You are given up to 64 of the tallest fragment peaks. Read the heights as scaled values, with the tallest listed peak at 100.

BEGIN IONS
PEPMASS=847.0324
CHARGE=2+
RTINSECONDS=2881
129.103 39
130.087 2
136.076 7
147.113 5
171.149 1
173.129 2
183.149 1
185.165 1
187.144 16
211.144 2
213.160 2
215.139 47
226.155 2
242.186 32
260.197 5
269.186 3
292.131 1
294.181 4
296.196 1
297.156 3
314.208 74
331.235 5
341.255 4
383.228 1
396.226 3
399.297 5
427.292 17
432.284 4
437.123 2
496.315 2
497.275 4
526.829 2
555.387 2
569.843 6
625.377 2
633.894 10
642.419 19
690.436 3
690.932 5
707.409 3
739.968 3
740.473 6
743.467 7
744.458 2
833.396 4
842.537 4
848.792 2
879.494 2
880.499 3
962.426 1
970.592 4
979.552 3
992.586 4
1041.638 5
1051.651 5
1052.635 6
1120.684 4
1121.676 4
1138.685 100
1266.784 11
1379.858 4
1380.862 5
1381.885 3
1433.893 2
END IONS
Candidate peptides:
  TLVLKPAQVTPLTALK, 99%
Chemical formula: C79H141N19O21
Calculated mass: 1692.0549 Da
Intensity explained: 89%
Bond coverage: 13 of 15
Precursor neutral mass: 1692.050 Da
Stretches of unproven order: T1-L2, P11-L12
Annotation:
129.103 → y1-H2O+
130.087 → y1-NH3+
147.113 → y1+
183.149 → internal PL-CO
185.165 → internal LV-CO
187.144 → a2+
211.144 → internal PL
213.160 → internal LV
215.139 → b2+
226.155 → internal KP
242.186 → y2-H2O+
260.197 → y2+
296.196 → b3-H2O+
297.156 → internal PAQ
314.208 → b3+
331.235 → y3+
341.255 → internal VLK
383.228 → internal PLTA
396.226 → internal PAQV
399.297 → a4+
427.292 → b4+
432.284 → y4+
496.315 → internal PLTAL
497.275 → internal PAQVT
555.387 → b5+
569.843 → y11++
625.377 → y12-NH3++
633.894 → y12++
642.419 → y6+
690.436 → y13++
690.932 → y13++ isotope
739.968 → y14++
740.473 → y14++ isotope
743.467 → y7+
842.537 → y8+
970.592 → y9+
1041.638 → y10+
1051.651 → b10+
1120.684 → y11-H2O+
1138.685 → y11+
1266.784 → y12+
1379.858 → y13+
1380.862 → y13+ isotope

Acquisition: The sample was obtained from Homo sapiens. The fragmentation method was HCD.